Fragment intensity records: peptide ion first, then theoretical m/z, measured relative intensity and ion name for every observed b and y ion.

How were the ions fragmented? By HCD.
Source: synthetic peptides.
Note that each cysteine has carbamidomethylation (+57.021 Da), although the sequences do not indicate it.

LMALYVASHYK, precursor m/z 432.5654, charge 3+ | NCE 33
	147.113, 507 "y(1)"
	245.132, 420 "b(2)"
	310.176, 363 "y(2)"
	316.169, 595 "b(3)"
	447.235, 344 "y(3)"
	534.267, 491 "y(4)"
	605.304, 1000 "y(5)"
	704.373, 917 "y(6)"
	867.436, 715 "y(7)"
	980.520, 138 "y(8)"

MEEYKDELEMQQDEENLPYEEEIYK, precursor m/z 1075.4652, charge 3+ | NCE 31
	147.113, 113 "y(1)"
	261.090, 211 "b(2)"
	310.176, 119 "y(2)"
	341.149, 28 "b(5)²⁺"
	390.133, 118 "b(3)"
	423.260, 40 "y(3)"
	519.726, 8 "b(8)²⁺"
	535.756, 242 "y(8)²⁺"
	552.303, 27 "y(4)"
	553.196, 46 "b(4)"
	584.247, 27 "b(9)²⁺"
	649.319, 44 "y(10)²⁺"
	649.768, 14 "b(10)²⁺"
	681.291, 22 "b(5)"
	681.345, 92 "y(5)"
	713.797, 26 "b(11)²⁺"
	777.826, 14 "b(12)²⁺"
	796.318, 69 "b(6)"
	810.388, 71 "y(6)"
	835.340, 38 "b(13)²⁺"
	925.361, 77 "b(7)"
	964.382, 9 "b(15)²⁺"
	973.451, 54 "y(7)"
	1038.445, 84 "b(8)"
	1070.504, 1000 "y(8)"
	1077.946, 84 "b(17)²⁺"
	1167.487, 135 "b(9)"
	1297.631, 122 "y(10)"
	1298.528, 66 "b(10)"
	1426.587, 36 "b(11)"
	1426.674, 65 "y(11)"
	1539.641, 9 "b(24)²⁺"
	1554.645, 23 "b(12)"
	1555.716, 12 "y(12)"
	1669.672, 3 "b(13)"
	1670.743, 26 "y(13)"
	1798.802, 4 "y(14)"

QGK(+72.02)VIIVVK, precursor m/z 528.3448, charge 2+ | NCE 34
	147.113, 1000 "y(1)"
	186.087, 106 "b(2)"
	246.181, 875 "y(2)"
	286.213, 30 "y(5)²⁺"
	345.250, 508 "y(3)"
	386.203, 211 "b(3)"
	435.805, 85 "y(7)²⁺"
	458.334, 609 "y(4)"
	485.272, 71 "b(4)"
	571.418, 831 "y(5)"
	598.356, 85 "b(5)"
	670.486, 752 "y(6)"
	711.440, 70 "b(6)"
	810.508, 26 "b(7)"
	870.602, 115 "y(7)"
	927.624, 144 "y(8)"

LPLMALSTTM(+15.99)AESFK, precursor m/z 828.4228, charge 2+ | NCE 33
	147.113, 184 "y(1)"
	211.144, 1000 "b(2)"
	294.181, 73 "y(2)"
	324.228, 253 "b(3)"
	381.213, 193 "y(3)"
	455.269, 158 "b(4)"
	510.256, 76 "y(4)"
	526.306, 243 "b(5)"
	581.293, 78 "y(5)"
	639.390, 43 "b(6)"
	728.328, 64 "y(6)"
	771.881, 41 "y(14)²⁺"
	829.376, 95 "y(7)"
	930.424, 115 "y(8)"
	1017.456, 414 "y(9)"
	1130.540, 285 "y(10)"
	1201.577, 281 "y(11)"
	1332.617, 254 "y(12)"
	1445.701, 87 "y(13)"

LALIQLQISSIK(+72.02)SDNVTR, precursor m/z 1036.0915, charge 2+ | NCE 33
	175.119, 170 "y(1)"
	185.128, 273 "b(2)"
	276.167, 64 "y(2)"
	298.213, 512 "b(3)"
	375.235, 32 "y(3)"
	411.297, 155 "b(4)"
	489.278, 227 "y(4)"
	539.355, 233 "b(5)"
	604.305, 85 "y(5)"
	652.439, 107 "b(6)"
	691.337, 235 "y(6)"
	780.498, 69 "b(7)"
	891.453, 333 "y(7)"
	1004.537, 120 "y(8)"
	1091.569, 293 "y(9)"
	1178.601, 1000 "y(10)"
	1291.685, 551 "y(11)"
	1419.744, 570 "y(12)"
	1532.828, 443 "y(13)"
	1660.886, 323 "y(14)"

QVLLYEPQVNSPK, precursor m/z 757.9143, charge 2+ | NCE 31
	147.113, 151 "y(1)"
	228.134, 694 "b(2)"
	244.166, 128 "y(2)"
	331.198, 105 "y(3)"
	336.687, 3 "y(6)²⁺"
	341.218, 493 "b(3)"
	385.214, 91 "y(7)²⁺"
	445.241, 207 "y(4)"
	454.302, 60 "b(4)"
	544.309, 95 "y(5)"
	617.366, 23 "b(5)"
	672.367, 36 "y(6)"
	746.408, 32 "b(6)"
	769.420, 1000 "y(7)"
	843.461, 14 "b(7)"
	898.463, 273 "y(8)"
	971.520, 2 "b(8)"
	1061.526, 603 "y(9)"
	1070.588, 5 "b(9)"
	1174.610, 277 "y(10)"
	1271.663, 17 "b(11)"
	1287.694, 322 "y(11)"
	1386.763, 7 "y(12)"

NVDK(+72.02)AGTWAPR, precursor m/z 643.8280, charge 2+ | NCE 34
	175.119, 658 "y(1)"
	214.119, 248 "b(2)"
	272.172, 253 "y(2)"
	329.146, 87 "b(3)"
	343.209, 195 "y(3)"
	529.288, 363 "y(4)"
	600.299, 63 "b(5)"
	630.336, 87 "y(5)"
	687.357, 650 "y(6)"
	758.394, 702 "y(7)"
	958.510, 372 "y(8)"
	1073.537, 1000 "y(9)"

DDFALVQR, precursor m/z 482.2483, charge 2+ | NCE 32
	175.119, 744 "y(1)"
	231.061, 378 "b(2)"
	303.178, 188 "y(2)"
	378.130, 314 "b(3)"
	402.246, 636 "y(3)"
	449.167, 131 "b(4)"
	515.330, 1000 "y(4)"
	562.251, 36 "b(5)"
	586.367, 944 "y(5)"
	733.436, 302 "y(6)"
	848.462, 5 "y(7)"

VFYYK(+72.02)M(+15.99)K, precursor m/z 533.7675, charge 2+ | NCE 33
	147.113, 49 "y(1)"
	247.144, 458 "b(2)"
	294.148, 397 "y(2)"
	329.167, 12 "y(4)²⁺"
	410.207, 35 "b(3)"
	410.699, 84 "y(5)²⁺"
	484.233, 24 "y(6)²⁺"
	494.264, 432 "y(3)"
	657.328, 604 "y(4)"
	773.387, 5 "b(5)"
	820.391, 1000 "y(5)"
	967.459, 284 "y(6)"

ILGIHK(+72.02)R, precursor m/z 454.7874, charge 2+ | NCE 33
	175.119, 459 "y(1)"
	227.175, 151 "b(2)"
	284.197, 71 "b(3)"
	313.193, 65 "y(4)²⁺"
	341.703, 250 "y(5)²⁺"
	375.235, 136 "y(2)"
	398.245, 316 "y(6)²⁺"
	512.294, 401 "y(3)"
	625.378, 94 "y(4)"
	682.399, 1000 "y(5)"
	795.484, 316 "y(6)"

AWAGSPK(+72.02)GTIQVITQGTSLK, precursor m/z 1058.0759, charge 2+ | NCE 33
	147.113, 102 "y(1)"
	258.124, 794 "b(2)"
	260.197, 96 "y(2)"
	329.161, 135 "b(3)"
	347.229, 183 "y(3)"
	386.182, 115 "b(4)"
	448.277, 97 "y(4)"
	473.214, 207 "b(5)"
	505.298, 467 "y(5)"
	594.353, 30 "y(11)²⁺"
	633.357, 228 "y(6)"
	734.404, 1000 "y(7)"
	770.383, 43 "b(7)"
	773.446, 46 "y(14)²⁺"
	821.972, 835 "y(15)²⁺"
	827.405, 29 "b(8)"
	847.488, 659 "y(8)"
	865.488, 53 "y(16)²⁺"
	946.557, 433 "y(9)"
	1074.615, 597 "y(10)"
	1187.699, 327 "y(11)"
	1288.747, 249 "y(12)"
	1345.769, 953 "y(13)"
	1482.795, 27 "b(14)"
	1545.885, 156 "y(14)"
	1642.937, 691 "y(15)"
	1729.969, 38 "y(16)"
	1786.991, 64 "y(17)"
	1858.028, 36 "y(18)"

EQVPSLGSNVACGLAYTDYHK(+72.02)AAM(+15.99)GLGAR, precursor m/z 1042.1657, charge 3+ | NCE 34
	175.119, 750 "y(1)"
	258.108, 1000 "b(2)"
	303.178, 102 "y(3)"
	357.177, 193 "b(3)"
	473.283, 151 "y(5)"
	620.318, 110 "y(6)"
	691.356, 203 "y(7)"
	762.393, 256 "y(8)"
	856.907, 94 "y(15)²⁺"
	912.442, 95 "b(9)"
	962.509, 186 "y(9)"
	1099.568, 114 "y(10)"
	1262.631, 181 "y(11)"
	1377.658, 149 "y(12)"
	1478.706, 193 "y(13)"
	1641.769, 140 "y(14)"
	1712.806, 194 "y(15)"

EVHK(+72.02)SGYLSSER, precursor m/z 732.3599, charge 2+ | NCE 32
	175.119, 258 "y(1)"
	229.118, 20 "b(2)"
	366.177, 424 "b(3)"
	391.194, 45 "y(3)"
	478.226, 93 "y(4)"
	493.751, 9 "b(8)²⁺"
	549.775, 36 "y(9)²⁺"
	566.293, 127 "b(4)"
	591.310, 83 "y(5)"
	618.304, 792 "y(10)²⁺"
	645.304, 17 "b(11)²⁺"
	653.325, 62 "b(5)"
	667.839, 98 "y(11)²⁺"
	710.347, 38 "b(6)"
	754.373, 77 "y(6)"
	811.394, 259 "y(7)"
	873.410, 42 "b(7)"
	898.427, 1000 "y(8)"
	986.494, 24 "b(8)"
	1073.526, 3 "b(9)"
	1098.543, 511 "y(9)"
	1235.601, 44 "y(10)"
	1289.601, 18 "b(11)"